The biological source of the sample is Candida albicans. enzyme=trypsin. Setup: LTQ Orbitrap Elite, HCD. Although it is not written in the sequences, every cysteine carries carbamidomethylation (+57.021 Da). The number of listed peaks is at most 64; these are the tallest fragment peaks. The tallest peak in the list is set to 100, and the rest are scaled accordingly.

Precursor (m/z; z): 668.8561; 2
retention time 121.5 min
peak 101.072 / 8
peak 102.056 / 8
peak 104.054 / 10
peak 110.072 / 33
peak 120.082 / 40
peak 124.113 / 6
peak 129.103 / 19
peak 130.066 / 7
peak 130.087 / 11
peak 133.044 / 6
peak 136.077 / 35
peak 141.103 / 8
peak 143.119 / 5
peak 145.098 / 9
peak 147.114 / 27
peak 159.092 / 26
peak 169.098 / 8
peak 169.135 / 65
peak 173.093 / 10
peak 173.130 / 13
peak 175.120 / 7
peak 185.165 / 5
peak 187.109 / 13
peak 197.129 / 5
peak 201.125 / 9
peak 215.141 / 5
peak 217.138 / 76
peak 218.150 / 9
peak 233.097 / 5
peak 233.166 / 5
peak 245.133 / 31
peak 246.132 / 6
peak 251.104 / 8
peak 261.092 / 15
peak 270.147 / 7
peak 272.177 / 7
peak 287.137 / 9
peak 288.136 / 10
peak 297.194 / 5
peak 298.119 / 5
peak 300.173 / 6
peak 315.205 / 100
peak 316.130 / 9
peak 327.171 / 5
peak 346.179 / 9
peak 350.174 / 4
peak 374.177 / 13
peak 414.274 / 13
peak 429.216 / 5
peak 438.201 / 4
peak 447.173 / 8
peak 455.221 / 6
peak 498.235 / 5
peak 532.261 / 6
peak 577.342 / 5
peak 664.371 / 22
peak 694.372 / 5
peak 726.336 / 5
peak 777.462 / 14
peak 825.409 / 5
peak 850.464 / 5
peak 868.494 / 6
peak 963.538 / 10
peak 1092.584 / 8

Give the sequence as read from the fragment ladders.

The precursor's neutral mass is 1335.698 Da, given m/z 668.8561 and charge 2+.

y fragments, read from the C-terminus, starting with one water and one proton (19.018):
y1 147.114: +128.096 = K
y2 218.150: +71.036 = A
y3 315.205: +97.055 = P
y4 414.274: +99.069 = V
y5 577.342: +163.068 = Y
y6 664.371: +87.029 = S
y7 777.462: +113.091 = L/I
y8 963.538: +186.076 = W
y9 1092.584: +129.046 = E
Spacing between the final y ion and MH+: 244.12 = tentatively F + P, or L/I + M, order unknown

b-ion ladder, read starting at the N-terminus, from a single proton (1.007):
b2 245.133: +244.126 = tentatively F + P, or L/I + M, order unknown
b3 374.177: +129.044 = E

Partial sequence: [244.126 Da]EWLSYVPAK. Leu and Ile weigh the same, so both are written L.

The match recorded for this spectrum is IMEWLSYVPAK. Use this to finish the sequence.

244.126 = IM (calculated 244.125)
The whole peptide comes to 1335.690 Da, against 1335.698 measured.

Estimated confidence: high, 99%
Peaks accounted for:
mz,ion
102.056,imm E
104.054,imm M
129.103,y1-H2O
130.087,y1-NH3
136.077,imm Y
141.103,PA-CO internal
147.114,y1
159.092,imm W
169.098,PA internal
169.135,VP-CO internal
197.129,VP internal
201.125,y2-NH3
217.138,a2
218.150,y2
233.097,ME-CO internal
245.133,b2
251.104,SY internal
261.092,ME internal
272.177,WL-CO internal
288.136,EW-CO internal
297.194,y3-H2O
298.119,EW-H2O internal
300.173,WL internal
315.205,y3
316.130,EW internal
346.179,a3
350.174,SYV internal
374.177,b3
414.274,y4
429.216,EWL internal
447.173,MEW internal
577.342,y5
664.371,y6
777.462,y7
963.538,y8
1092.584,y9